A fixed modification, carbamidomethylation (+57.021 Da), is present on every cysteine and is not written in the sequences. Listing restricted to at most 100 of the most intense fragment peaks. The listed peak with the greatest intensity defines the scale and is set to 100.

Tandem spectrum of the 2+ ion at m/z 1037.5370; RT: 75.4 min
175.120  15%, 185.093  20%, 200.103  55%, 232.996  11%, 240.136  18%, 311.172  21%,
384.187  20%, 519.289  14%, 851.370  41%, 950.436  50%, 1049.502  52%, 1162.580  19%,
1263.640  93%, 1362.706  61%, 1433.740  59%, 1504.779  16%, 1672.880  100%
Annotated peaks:
y1: 175.120
y5: 519.289
y8: 851.370
y9: 950.436
y10: 1049.502
y11: 1162.580
y12: 1263.640
y13: 1362.706
y14: 1433.740
y15: 1504.779
y17: 1672.880
b2: 200.103
b4-H2O: 384.187
int PAA: 240.136
int PAAA: 311.172
Top hit: AQTTPAAAVTLVVCGDASSVR [high, 99%]
Modifications: only the fixed ones; Precursor mass error: +3.4 ppm; Bonds covered: 12 of 20; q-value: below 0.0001; From protein: Glycosyltransferase family 2 protein (F6W70_05895, A0AAD3X5U6); Order not fixed by the main ion series: A1-Q2, P5-A6, C14-D16, A17-V20

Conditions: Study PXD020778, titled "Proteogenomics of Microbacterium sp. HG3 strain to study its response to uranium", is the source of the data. In terms of species, the sample is from Microbacterium sp. Sample details: strain: HG3. Protein digestion was performed with trypsin. Spectra were acquired on Q Exactive HF.